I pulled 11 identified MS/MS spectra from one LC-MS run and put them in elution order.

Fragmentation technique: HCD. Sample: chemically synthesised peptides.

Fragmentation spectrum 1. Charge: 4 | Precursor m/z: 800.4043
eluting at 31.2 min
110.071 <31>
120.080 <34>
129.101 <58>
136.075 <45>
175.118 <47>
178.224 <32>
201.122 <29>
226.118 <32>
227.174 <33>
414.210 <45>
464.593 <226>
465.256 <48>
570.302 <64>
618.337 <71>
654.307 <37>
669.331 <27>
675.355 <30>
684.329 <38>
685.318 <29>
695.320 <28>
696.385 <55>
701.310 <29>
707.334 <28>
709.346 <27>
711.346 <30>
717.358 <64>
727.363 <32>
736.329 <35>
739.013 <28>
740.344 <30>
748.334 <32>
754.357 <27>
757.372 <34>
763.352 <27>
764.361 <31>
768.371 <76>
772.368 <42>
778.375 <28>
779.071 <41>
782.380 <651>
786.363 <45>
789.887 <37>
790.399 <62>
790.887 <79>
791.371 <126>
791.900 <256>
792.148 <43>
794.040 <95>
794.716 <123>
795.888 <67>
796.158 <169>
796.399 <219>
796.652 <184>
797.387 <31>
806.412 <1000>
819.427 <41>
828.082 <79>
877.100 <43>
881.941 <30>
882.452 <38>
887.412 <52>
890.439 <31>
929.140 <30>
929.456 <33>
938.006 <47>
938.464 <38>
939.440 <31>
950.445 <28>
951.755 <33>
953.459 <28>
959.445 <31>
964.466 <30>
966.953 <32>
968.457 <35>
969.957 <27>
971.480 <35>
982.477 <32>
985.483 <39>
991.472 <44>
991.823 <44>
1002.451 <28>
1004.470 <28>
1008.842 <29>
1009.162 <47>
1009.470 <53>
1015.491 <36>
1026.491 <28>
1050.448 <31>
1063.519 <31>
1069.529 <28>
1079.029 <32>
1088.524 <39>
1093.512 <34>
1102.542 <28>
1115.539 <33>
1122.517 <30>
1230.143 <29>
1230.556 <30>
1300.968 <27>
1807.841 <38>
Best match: ARGEGVPDPQGGGQLSWDRPPAPRPPAYNR
Conf.: 0.90
Mass error: +0.4 ppm
Annotation:
806.412 y22(3+)
782.380 b8
464.593 y12(3+)
796.158 parent-NH3(4+)
828.082 b24(3+)
618.337 y11(2+)
795.888 parent-H2O(4+)
717.358 y6
570.302 b6
696.385 y12(2+)
175.118 y1
938.006 y16-H2O(2+)
136.075 Y immonium
414.210 b4
877.100 y24(3+)
1807.841 b18
982.477 b19(2+)
226.118 PQ internal
890.439 y15(2+)
764.361 b8-H2O
881.941 y15-NH3(2+)
929.140 y26(3+)
1008.842 b29(3+)
201.122 LS internal

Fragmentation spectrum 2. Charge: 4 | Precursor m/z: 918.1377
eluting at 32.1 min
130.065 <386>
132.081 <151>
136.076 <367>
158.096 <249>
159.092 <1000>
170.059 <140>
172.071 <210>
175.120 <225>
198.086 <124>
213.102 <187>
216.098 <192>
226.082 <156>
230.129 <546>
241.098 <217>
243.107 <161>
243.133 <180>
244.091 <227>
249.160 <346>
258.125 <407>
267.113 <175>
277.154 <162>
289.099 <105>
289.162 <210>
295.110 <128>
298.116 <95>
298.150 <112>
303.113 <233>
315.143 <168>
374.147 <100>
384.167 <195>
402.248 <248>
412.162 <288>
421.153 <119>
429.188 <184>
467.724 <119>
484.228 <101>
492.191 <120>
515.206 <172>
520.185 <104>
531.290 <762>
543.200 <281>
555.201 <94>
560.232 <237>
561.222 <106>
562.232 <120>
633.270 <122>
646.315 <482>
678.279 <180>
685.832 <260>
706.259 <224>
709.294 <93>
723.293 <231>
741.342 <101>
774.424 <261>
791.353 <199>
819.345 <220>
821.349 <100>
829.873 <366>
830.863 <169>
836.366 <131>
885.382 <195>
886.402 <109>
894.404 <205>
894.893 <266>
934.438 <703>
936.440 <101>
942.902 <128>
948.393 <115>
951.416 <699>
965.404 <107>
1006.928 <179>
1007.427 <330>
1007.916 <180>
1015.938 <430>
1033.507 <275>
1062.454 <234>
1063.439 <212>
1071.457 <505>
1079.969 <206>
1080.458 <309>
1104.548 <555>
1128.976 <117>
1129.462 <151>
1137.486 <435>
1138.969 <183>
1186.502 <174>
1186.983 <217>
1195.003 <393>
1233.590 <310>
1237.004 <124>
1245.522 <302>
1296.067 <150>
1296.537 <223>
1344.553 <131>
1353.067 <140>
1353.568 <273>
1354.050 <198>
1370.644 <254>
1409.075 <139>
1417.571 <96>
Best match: WAGNMYLENTTDDQENEC[Carbamidomethyl]QHEAVC[Carbamidomethyl]KDEINR
Conf.: 0.99
Mass error: +0.4 ppm
Annotation:
159.092 W immonium
531.290 y4
934.438 y7
951.416 y15(2+)
1104.548 y9
230.129 a2
1071.457 y17-NH3(2+)
646.315 y5
1137.486 y18(2+)
1015.938 y16(2+)
258.125 b2
1195.003 y19(2+)
136.076 Y immonium
829.873 y13(2+)
249.160 YL-CO internal
1007.427 y16-NH3(2+)
1233.590 y10
1245.522 y20(2+)
412.162 b4-NH3
543.200 b5-NH3
1033.507 y8
1353.568 y22(2+) iso1
774.424 y6
685.832 y11(2+)
1370.644 y11
402.248 y3
560.232 b5
1062.454 b9-NH3
303.113 GNM internal
723.293 b6
244.091 EN internal
175.120 y1
706.259 b6-NH3
819.345 b7-NH3
289.162 y2
172.071 GN internal
1079.969 y17(2+)
894.404 y14(2+)
885.382 y14-H2O(2+)
216.098 NT internal
429.188 b4
243.133 LE internal
1006.928 y16-H2O(2+)
315.143 b3
277.154 YL internal
243.107 AGN internal
226.082 EN-H2O internal
1353.067 y22(2+)
1409.075 y23-NH3(2+)
1344.553 y22-NH3(2+)
836.366 b7
942.902 y15-NH3(2+)
295.110 MY internal
1237.004 y20-NH3(2+)
198.086 NT-H2O internal
467.724 y7(2+)
1128.976 y18-NH3(2+)
948.393 b8-NH3
965.404 b8
289.099 C[Carbamidomethyl]Q internal
741.342 y12-NH3(2+)
821.349 y13-NH3(2+)
374.147 AGNM internal
1417.571 y23(2+)
555.201 EC[Carbamidomethyl]QH internal

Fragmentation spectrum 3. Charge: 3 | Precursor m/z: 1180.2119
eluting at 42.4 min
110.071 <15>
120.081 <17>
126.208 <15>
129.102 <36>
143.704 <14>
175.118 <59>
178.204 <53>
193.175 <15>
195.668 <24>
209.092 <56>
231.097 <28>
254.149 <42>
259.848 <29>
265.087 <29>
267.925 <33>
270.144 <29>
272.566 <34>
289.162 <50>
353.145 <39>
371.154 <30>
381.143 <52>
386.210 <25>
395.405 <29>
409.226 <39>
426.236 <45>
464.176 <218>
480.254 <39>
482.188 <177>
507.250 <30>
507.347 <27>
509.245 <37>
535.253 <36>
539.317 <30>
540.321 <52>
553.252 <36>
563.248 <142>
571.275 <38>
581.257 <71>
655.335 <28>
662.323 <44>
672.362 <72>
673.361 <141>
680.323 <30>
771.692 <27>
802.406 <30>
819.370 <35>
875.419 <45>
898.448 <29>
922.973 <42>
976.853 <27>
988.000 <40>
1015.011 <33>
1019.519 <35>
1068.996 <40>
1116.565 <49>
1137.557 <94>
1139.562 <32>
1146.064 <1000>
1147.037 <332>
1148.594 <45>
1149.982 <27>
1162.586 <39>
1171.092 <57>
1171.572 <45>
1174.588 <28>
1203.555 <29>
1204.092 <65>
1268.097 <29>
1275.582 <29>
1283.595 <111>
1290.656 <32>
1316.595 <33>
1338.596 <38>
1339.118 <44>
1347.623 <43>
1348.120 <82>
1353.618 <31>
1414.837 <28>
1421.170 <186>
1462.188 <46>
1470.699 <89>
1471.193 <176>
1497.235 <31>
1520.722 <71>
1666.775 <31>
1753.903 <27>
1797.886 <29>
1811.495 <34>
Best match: EPGDTVVFQC[Carbamidomethyl]DPGYELQGEERITC[Carbamidomethyl]IQVENR
Conf.: 0.90
Mass error: -0.1 ppm
Annotation:
1146.064 y19(2+)
1421.170 y23(2+)
482.188 b5-H2O
1471.193 y24(2+) iso1
1283.595 y21(2+)
1137.557 y19-NH3(2+)
1470.699 y24(2+)
1348.120 y22(2+) iso1
581.257 b6-H2O
175.118 y1
209.092 b2-H2O
381.143 b4-H2O
289.162 y2
1462.188 y24-NH3(2+)
1339.118 y22-NH3(2+)
1347.623 y22(2+)
922.973 y15(2+)
1338.596 y22-H2O(2+)
1019.519 y8
680.323 b7-H2O
802.406 y13(2+)
1203.555 y20(2+)
120.081 F immonium

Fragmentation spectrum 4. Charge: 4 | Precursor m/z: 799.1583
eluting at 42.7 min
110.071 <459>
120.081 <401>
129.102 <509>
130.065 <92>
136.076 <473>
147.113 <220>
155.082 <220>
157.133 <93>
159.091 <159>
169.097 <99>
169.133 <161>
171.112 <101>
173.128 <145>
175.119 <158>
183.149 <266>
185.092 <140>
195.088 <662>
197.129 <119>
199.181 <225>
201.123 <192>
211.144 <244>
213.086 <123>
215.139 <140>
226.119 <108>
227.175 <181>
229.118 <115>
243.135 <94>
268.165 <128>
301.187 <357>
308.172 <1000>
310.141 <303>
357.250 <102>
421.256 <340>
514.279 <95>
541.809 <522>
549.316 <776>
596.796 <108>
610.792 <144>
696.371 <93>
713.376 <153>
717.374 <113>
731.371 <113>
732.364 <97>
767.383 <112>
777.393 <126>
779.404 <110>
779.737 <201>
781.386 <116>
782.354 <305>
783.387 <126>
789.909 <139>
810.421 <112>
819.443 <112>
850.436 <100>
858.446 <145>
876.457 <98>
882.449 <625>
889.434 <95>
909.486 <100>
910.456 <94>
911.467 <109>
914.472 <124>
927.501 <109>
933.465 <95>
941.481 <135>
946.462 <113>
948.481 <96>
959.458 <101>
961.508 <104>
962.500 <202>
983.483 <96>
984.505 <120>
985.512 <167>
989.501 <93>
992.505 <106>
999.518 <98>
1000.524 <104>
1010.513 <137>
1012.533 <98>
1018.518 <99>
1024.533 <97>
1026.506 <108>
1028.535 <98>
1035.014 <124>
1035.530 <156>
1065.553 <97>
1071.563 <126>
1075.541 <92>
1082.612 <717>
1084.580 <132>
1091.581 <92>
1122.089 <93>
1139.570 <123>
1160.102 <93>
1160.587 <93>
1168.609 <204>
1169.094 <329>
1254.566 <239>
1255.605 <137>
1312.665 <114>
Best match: GHLLQPPDPGLTSNFGHLDDPGLARWTPGK
Conf.: 0.90
Mass error: -2.0 ppm
Annotation:
308.172 b3
549.316 b5
1082.612 y10
195.088 b2
882.449 y25(3+)
541.809 y10(2+)
129.102 y1-H2O
110.071 H immonium
120.081 F immonium
301.187 y3
421.256 b4
310.141 PPD internal
199.181 LL-CO internal
147.113 y1
155.082 PG internal
779.737 y22(3+) iso1
201.123 LD-CO internal
227.175 LL internal
159.091 W immonium
713.376 y13(2+)
858.446 b8
215.139 LT internal
185.092 PD-CO internal
941.481 b18(2+)
268.165 PGL internal
1035.014 y19(2+)
213.086 PD internal
197.129 LT-H2O internal
229.118 LD internal
1312.665 y12
810.421 y15(2+)
779.404 y22(3+)
226.119 QP internal
1026.506 y19-NH3(2+)
1000.524 y28(3+)
171.112 GL internal
1012.533 b10

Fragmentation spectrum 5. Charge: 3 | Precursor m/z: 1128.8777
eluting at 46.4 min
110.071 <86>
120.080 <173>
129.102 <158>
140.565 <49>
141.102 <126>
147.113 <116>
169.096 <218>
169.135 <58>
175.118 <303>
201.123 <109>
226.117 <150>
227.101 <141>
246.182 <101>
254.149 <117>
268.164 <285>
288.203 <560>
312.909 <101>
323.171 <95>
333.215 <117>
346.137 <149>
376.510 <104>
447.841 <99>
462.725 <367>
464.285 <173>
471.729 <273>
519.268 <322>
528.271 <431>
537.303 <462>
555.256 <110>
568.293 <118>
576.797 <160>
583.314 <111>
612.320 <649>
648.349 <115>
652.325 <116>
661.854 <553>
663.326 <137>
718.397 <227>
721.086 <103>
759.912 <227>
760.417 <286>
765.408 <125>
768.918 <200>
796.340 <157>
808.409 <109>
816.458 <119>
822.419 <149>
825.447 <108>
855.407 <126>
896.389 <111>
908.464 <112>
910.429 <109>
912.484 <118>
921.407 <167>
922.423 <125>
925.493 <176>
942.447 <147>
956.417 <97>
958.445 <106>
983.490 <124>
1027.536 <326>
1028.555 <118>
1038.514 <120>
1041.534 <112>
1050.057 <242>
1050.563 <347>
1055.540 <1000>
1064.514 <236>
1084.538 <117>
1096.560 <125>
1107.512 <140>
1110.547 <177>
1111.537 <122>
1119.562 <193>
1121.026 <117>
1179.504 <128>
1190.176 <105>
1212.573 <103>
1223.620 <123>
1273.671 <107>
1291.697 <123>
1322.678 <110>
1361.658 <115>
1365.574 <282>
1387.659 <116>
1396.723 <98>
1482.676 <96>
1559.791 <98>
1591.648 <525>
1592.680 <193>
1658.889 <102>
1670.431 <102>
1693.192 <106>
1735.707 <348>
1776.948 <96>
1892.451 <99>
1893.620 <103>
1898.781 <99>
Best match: FARHASANSLPAVLTLGSPEWEEEEEMDLR
Conf.: 0.99
Mass error: +0.6 ppm
Annotation:
1055.540 b10
612.320 b12(2+)
288.203 y2
661.854 b13(2+)
1591.648 y12
528.271 b10(2+)
462.725 b9-H2O(2+)
1735.707 y14
1027.536 a10
519.268 b10-H2O(2+)
175.118 y1
760.417 b15-NH3(2+)
268.164 PAV internal
1365.574 y10
471.729 b9(2+)
718.397 b14(2+)
759.912 b15-H2O(2+)
169.096 PA internal
768.918 b15(2+)
120.080 F immonium
921.407 y7
576.797 b11(2+)
796.340 y12(2+)
942.447 b9
227.101 PE internal
663.326 y5
1179.504 y9
141.102 PA-CO internal
855.407 b8
1223.620 b12
1038.514 b10-NH3
816.458 b16-H2O(2+)
568.293 b11-NH3(2+)
652.325 b6-H2O
1361.658 b25(2+)
583.314 b5
1322.678 b13
201.123 SL internal
825.447 b16(2+)
1776.948 b18-NH3
1482.676 b27-H2O(2+)
110.071 H immonium

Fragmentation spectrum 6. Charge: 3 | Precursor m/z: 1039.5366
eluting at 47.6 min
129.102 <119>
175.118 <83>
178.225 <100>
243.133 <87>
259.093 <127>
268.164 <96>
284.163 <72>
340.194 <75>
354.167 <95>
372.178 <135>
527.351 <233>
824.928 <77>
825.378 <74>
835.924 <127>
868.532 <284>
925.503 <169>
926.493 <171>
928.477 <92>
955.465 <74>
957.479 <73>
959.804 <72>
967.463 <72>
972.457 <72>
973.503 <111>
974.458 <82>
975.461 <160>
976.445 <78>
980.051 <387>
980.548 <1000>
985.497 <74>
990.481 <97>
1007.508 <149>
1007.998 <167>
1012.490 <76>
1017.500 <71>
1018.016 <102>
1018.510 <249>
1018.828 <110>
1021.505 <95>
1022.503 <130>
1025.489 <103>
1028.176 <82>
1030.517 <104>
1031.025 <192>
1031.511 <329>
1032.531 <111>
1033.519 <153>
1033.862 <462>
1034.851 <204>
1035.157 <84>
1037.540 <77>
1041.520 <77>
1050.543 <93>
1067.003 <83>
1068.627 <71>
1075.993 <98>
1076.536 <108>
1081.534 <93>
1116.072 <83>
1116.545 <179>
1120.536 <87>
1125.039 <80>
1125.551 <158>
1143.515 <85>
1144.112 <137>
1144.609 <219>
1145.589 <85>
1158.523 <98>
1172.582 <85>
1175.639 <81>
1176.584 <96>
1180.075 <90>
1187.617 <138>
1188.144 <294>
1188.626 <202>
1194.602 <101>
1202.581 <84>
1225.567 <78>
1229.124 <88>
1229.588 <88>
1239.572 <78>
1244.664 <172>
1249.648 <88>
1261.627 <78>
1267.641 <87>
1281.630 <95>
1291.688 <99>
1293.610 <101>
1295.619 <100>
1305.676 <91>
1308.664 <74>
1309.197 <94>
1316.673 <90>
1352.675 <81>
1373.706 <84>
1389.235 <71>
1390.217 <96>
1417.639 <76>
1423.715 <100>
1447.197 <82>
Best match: EELEELSGGVDPGRHGSEAVTVPMIPLGLK
Conf.: 0.90
Mass error: +0.6 ppm
Annotation:
1033.862 parent-NH3(3+)
980.051 y19(2+)
868.532 y8
527.351 y5
1144.609 y23(2+) iso1
1116.545 b22-NH3(2+)
975.461 b19(2+)
1033.519 parent-H2O(3+)
1187.617 y24(2+)
1144.112 y23(2+)
372.178 b3
259.093 b2
129.102 y1-H2O
1025.489 b10-H2O
1295.619 b25(2+)
1158.523 b11
268.164 PLG internal
354.167 b3-H2O
1067.003 b21-NH3(2+)
1125.039 b22(2+)
1037.540 y20(2+)
1068.627 y10

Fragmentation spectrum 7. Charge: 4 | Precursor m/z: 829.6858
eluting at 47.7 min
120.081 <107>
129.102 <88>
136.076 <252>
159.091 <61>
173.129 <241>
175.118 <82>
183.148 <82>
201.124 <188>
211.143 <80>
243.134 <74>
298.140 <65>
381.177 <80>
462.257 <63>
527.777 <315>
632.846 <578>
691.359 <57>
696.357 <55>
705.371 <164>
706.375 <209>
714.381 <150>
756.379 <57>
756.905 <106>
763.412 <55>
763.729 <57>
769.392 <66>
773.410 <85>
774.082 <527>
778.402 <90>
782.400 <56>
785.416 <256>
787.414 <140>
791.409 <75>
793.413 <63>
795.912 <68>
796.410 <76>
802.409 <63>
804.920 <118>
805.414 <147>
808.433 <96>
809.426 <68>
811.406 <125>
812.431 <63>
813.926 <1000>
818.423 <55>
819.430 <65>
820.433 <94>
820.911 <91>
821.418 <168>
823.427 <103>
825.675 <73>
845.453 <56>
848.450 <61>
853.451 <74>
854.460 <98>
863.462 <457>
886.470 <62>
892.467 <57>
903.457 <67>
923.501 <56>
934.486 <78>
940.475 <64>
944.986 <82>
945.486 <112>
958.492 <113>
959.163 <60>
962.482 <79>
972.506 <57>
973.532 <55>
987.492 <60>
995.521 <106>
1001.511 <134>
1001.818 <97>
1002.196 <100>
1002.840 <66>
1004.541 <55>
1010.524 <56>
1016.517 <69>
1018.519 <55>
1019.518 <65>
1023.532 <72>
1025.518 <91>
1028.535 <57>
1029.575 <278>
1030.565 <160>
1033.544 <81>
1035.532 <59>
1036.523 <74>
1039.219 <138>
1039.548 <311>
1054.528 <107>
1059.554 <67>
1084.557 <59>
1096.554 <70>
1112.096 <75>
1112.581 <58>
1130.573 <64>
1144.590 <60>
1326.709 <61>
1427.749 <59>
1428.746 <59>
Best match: SILEGYRPIPAETYVGGTFPLPPPVSDRMR
Conf.: 0.99
Mass error: +0.6 ppm
Annotation:
813.926 y15(2+)
632.846 y11(2+)
863.462 y16(2+)
527.777 y9(2+)
1039.548 y28(3+) iso1
1029.575 b9
785.416 y14(2+)
136.076 Y immonium
173.129 a2
706.375 y12(2+)
201.124 b2
705.371 b13-H2O(2+)
714.381 b13(2+)
805.414 y15-NH3(2+)
1039.219 y28(3+)
1001.511 y27(3+)
804.920 y15-H2O(2+)
958.492 y26(3+)
945.486 y17(2+) iso1
120.081 F immonium
756.905 y13(2+)
995.521 y18(2+)
854.460 y16-H2O(2+)
944.986 y17(2+)
175.118 y1
183.148 PI-CO internal
211.143 PI internal
796.410 b14(2+) iso1
1036.523 y9-H2O
243.134 LE internal
795.912 b14(2+)
819.430 b7
298.140 PAE internal
940.475 y8-NH3
802.409 b7-NH3
462.257 y3
1326.709 b12
1428.746 y26-NH3(2+)
1427.749 b13
845.453 b15(2+)

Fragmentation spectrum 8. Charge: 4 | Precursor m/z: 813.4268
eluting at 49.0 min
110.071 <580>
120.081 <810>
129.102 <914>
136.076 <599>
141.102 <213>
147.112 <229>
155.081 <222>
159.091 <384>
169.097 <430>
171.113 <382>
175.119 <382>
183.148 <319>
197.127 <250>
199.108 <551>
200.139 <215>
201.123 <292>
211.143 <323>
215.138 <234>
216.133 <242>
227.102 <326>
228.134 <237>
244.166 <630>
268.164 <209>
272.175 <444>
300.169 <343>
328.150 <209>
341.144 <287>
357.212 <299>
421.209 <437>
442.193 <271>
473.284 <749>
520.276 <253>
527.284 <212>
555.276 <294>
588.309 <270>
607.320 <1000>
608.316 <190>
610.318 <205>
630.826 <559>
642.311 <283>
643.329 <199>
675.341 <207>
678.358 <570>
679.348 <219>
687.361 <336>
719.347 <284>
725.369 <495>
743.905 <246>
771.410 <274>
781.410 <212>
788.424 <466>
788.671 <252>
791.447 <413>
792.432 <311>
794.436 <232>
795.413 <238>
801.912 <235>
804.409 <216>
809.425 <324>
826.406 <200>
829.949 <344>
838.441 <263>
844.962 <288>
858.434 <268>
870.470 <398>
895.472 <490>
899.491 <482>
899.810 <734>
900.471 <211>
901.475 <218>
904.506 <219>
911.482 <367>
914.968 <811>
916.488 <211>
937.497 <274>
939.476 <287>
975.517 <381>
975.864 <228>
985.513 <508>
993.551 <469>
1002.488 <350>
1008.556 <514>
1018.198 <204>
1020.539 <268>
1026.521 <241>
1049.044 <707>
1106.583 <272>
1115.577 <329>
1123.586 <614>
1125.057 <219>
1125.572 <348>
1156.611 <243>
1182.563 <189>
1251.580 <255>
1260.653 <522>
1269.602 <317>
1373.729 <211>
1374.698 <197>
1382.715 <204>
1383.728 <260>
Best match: TPENLSPSISKGAFYATIIHDLGLHDGIQR
Conf.: 0.99
Mass error: -0.0 ppm
Annotation:
120.081 F immonium
473.284 y4
1049.044 y19(2+)
1123.586 y10
136.076 Y immonium
110.071 H immonium
678.358 y12-H2O(2+)
630.826 y11(2+)
199.108 b2
1260.653 y11
1008.556 y9
725.369 y6
895.472 y8
899.491 y25(3+)
870.470 y24(3+)
171.113 a2
175.119 y1
911.482 y16(2+)
829.949 y15(2+)
687.361 y12(2+)
227.102 PE internal
555.276 b5
201.123 LS internal
341.144 PEN internal
939.476 b9
642.311 b6
771.410 y21(3+)
442.193 b4
588.309 y5
1020.539 y18(2+)
838.441 y7
197.127 TI-H2O internal
743.905 y13(2+)
1156.611 y21(2+)
216.133 SK internal
1026.521 b10
228.134 NL internal
215.138 TI internal
794.436 y14(2+)
200.139 NL-CO internal
527.284 a5
1373.729 y12
328.150 b3
1018.198 y28(3+)
826.406 b8

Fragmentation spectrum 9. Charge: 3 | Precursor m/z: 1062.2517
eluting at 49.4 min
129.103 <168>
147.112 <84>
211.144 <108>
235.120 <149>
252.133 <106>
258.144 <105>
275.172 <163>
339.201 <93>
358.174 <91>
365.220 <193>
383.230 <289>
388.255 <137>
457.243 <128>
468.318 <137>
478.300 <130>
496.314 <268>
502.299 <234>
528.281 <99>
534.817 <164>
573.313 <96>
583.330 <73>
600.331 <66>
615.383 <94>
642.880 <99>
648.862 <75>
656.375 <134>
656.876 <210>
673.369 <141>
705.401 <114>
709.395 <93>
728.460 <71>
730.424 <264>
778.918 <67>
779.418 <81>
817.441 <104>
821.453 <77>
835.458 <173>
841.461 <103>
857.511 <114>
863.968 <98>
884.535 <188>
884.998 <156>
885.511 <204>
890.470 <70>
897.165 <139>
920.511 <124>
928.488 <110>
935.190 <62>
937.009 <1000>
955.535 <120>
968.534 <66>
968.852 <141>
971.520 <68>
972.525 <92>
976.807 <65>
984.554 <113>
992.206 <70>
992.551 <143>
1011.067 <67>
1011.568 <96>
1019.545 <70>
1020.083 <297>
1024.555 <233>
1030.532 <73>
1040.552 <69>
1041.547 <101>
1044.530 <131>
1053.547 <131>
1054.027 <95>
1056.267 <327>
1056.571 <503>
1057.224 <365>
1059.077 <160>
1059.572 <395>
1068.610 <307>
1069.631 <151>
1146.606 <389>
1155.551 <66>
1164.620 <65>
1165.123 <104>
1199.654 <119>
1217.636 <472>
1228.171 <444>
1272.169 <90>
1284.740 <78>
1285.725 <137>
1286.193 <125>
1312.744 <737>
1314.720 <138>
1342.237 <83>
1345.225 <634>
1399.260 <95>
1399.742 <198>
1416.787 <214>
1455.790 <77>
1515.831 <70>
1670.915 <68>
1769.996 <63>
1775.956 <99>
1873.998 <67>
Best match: IPATLPHPGALPFPPYVAKASSDELLNLQK
Conf.: 0.98
Mass error: +0.0 ppm
Annotation:
937.009 y17(2+)
1312.744 b13
1345.225 y25(2+)
1056.571 parent-NH3(3+)
1217.636 y11
1228.171 y23(2+)
1059.572 y9
1146.606 y10
1056.267 parent-H2O(3+)
1068.610 b11
1020.083 b20(2+)
383.230 b4
496.314 b5
730.424 b7
502.299 y4
1024.555 y29(3+)
1416.787 y13
656.876 b13(2+)
1399.742 y13-NH3
365.220 b4-H2O
835.458 b16(2+)
129.103 y1-H2O
534.817 b11(2+)
275.172 y2
1059.077 y19(2+)
884.998 b17(2+)
235.120 PH internal
673.369 y12(2+)
388.255 y3
468.318 a5
656.375 PPYVAK internal
478.300 b5-H2O
457.243 PPYV internal
920.511 b18(2+)
955.535 b10
705.401 b14(2+)
857.511 y7
984.554 b19(2+)
928.488 y17-NH3(2+)
211.144 b2
258.144 y2-NH3
1165.123 b23(2+) iso1
1041.547 y9-H2O
528.281 PPYVA internal
1775.956 y16
1011.568 b20-NH3(2+)
573.313 PHPGAL internal
1399.260 b27(2+)
615.383 y5
339.201 PGAL internal
972.525 y8
358.174 PPY internal
147.112 y1
1342.237 b26(2+)
1284.740 a13
1455.790 b28(2+)
583.330 b12(2+)
728.460 y6
1515.831 y14
992.206 y28(3+)
1011.067 b20-H2O(2+)
968.534 y27(3+)
1164.620 b23(2+)

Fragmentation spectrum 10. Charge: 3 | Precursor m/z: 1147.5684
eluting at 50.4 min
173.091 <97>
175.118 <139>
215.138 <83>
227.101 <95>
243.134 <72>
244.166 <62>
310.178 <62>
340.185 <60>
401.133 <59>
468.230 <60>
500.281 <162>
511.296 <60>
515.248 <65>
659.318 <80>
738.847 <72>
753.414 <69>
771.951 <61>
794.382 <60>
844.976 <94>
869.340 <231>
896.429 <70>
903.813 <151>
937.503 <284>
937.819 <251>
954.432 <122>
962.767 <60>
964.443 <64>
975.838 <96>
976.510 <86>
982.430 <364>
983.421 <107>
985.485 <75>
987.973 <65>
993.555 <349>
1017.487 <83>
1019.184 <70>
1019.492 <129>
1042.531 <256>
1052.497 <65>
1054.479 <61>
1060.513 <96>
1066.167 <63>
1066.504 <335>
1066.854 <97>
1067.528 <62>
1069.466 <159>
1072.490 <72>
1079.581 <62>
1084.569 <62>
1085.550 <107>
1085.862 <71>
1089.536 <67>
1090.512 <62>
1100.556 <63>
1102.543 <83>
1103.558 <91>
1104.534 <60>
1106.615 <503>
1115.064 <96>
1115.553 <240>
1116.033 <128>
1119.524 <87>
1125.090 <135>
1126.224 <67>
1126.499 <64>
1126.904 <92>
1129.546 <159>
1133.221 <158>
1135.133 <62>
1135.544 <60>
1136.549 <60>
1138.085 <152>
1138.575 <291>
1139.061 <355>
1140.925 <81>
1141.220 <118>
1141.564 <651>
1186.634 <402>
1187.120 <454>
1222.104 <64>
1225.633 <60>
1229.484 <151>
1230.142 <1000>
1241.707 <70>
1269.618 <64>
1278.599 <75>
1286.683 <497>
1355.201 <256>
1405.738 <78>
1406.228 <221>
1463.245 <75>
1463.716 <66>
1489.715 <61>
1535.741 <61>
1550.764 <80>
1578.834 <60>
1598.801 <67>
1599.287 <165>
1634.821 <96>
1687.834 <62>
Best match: WEAEDTHLSC[Carbamidomethyl]PEPTVFAFSPLRTPPLSSLR
Conf.: 0.90
Mass error: -1.1 ppm
Annotation:
1230.142 y22(2+)
1141.564 parent-H2O(3+)
1106.615 y20(2+)
1286.683 y23(2+)
1186.634 y21(2+)
982.430 b8
993.555 y18(2+)
1042.531 y28(3+)
1355.201 y24(2+)
869.340 b7
1406.228 y25(2+) iso1
1069.466 b9
1229.484 b10
175.118 y1
954.432 a8
1085.550 y29(3+)
844.976 y15(2+)
1405.738 y25(2+)
1463.245 y26(2+)

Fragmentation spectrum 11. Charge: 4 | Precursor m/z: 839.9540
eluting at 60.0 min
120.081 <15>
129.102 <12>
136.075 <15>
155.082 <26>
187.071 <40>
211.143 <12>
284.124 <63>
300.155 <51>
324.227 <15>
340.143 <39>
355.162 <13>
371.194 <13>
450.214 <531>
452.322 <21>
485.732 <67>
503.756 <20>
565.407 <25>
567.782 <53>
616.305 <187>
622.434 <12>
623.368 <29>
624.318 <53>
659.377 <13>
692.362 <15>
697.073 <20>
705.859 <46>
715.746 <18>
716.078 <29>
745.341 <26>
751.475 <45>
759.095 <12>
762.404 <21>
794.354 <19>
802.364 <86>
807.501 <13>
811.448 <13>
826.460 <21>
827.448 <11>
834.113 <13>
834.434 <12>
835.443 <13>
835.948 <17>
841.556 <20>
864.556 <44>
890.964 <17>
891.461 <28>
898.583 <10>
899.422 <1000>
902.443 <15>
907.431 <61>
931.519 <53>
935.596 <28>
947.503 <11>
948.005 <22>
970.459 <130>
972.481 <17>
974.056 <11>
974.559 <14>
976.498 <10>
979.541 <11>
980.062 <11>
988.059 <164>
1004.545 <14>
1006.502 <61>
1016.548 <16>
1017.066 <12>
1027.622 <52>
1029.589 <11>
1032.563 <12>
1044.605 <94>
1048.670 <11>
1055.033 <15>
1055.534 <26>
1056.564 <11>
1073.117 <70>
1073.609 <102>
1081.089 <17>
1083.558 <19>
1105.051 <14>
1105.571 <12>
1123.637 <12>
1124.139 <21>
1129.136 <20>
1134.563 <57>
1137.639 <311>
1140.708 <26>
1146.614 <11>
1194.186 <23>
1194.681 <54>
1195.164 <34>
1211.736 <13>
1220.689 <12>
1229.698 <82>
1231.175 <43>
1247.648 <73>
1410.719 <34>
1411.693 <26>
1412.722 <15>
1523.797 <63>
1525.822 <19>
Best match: AMHPELDIVQLYLKPLLIGELAPGEPSQER
Conf.: 0.99
Mass error: +0.6 ppm
Annotation:
899.422 y8
450.214 y8(2+)
1137.639 b20(2+)
616.305 y5
988.059 b17(2+)
970.459 y9
1044.605 b18(2+)
802.364 y7
1229.698 b22(2+)
1247.648 b11
1073.117 b19(2+)
485.732 y9(2+)
284.124 PGE internal
1523.797 b13
1006.502 b9
907.431 b8
1134.563 b10
1194.681 b21(2+) iso1
931.519 b16(2+)
567.782 b10(2+)
624.318 b11(2+)
300.155 IGE internal
705.859 b12(2+)
187.071 GE internal
340.143 b3
1410.719 b12
716.078 b19(3+) iso1
155.082 PG internal
745.341 y6
1194.186 b21(2+)
762.404 b13(2+)
826.460 b14(2+)
452.322 LKPL internal
503.756 b9(2+)
1129.136 b20-NH3(2+)
1083.558 y10
794.354 b7
715.746 b19(3+)
136.075 Y immonium
324.227 PLL internal
974.559 y18(2+) iso1
835.443 parent-H2O(4+)
371.194 GELA internal
355.162 APGE internal
211.143 PL internal
1220.689 b22-H2O(2+)
979.541 b17-NH3(2+)
974.056 y18(2+)